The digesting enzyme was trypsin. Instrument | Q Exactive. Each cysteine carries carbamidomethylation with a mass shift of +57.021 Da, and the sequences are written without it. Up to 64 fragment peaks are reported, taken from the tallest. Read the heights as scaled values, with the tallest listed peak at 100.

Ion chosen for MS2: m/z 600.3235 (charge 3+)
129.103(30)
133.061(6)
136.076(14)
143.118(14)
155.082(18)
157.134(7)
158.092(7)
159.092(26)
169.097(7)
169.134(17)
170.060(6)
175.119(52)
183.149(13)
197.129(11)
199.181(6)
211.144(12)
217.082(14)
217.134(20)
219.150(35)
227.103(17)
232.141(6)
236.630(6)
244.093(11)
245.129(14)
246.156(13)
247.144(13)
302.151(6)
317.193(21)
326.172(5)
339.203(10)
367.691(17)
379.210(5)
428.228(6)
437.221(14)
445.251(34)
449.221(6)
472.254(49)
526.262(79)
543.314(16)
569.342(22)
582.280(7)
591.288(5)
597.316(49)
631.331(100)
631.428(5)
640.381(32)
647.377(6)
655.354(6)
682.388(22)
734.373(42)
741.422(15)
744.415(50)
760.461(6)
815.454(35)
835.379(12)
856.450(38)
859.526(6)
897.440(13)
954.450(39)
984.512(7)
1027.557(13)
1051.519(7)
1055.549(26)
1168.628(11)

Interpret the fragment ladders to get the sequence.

The precursor has m/z 600.3235 and charge 3+, which gives a neutral mass of 1797.949 Da.

Here is the y series, read from the C-terminus and starting from water plus a proton (19.018):
y1 175.119: +156.101 = R
y2 246.156: +71.037 = A
y3 317.193: +71.037 = A
y4 445.251: +128.058 = Q
y5 631.331: +186.080 = W
y6 744.415: +113.084 = L/I
y7 815.454: +71.039 = A
What is left from the last y ion to MH+: 983.50 = a gap, not read here

Beginning at a proton (1.007), read the b ions from the N-terminus:
b? 569.342: +568.335 = a gap, not read here
b? 640.381: +71.039 = A
b? 741.422: +101.041 = T
b? 856.450: +115.028 = D
b? 984.512: +128.062 = Q
b? 1055.549: +71.037 = A
b? 1168.628: +113.079 = L/I

The steps fix (568.335 Da)ATDQALWQAAR, where a mass stands for residues that they leave open. Mass does not tell L from I, so L stands for either.

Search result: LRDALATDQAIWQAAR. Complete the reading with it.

- LRDAL: calculated 568.333, observed 568.335
Peptide mass: 1797.949 Da (calculated).

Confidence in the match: 99%
Explained peaks: 175.119 y1 +R; 246.156 y2 +A; 317.193 y3 +A; 445.251 y4 +Q; 631.331 y5 +W; 744.415 y6 +I; 815.454 y7 +A; 472.254 y8++ +Q; 569.342 b5; 640.381 b6 +A; 741.422 b7 +T; 856.450 b8 +D; 984.512 b9 +Q; 1055.549 b10 +A; 1168.628 b11 +I; 158.092 y1-NH3; 428.228 y4-NH3; 1027.557 a10; 217.082 TD internal; 244.093 DQ internal; 159.092 immonium W
Apparently also in the isolation window: FPGYHAFFGR, 2+, precursor 599.79. Ions: 232.141 y2; 245.129 b2; 302.151 b3; 379.210 y3; 597.316 y5; 734.373 y6; 897.440 y7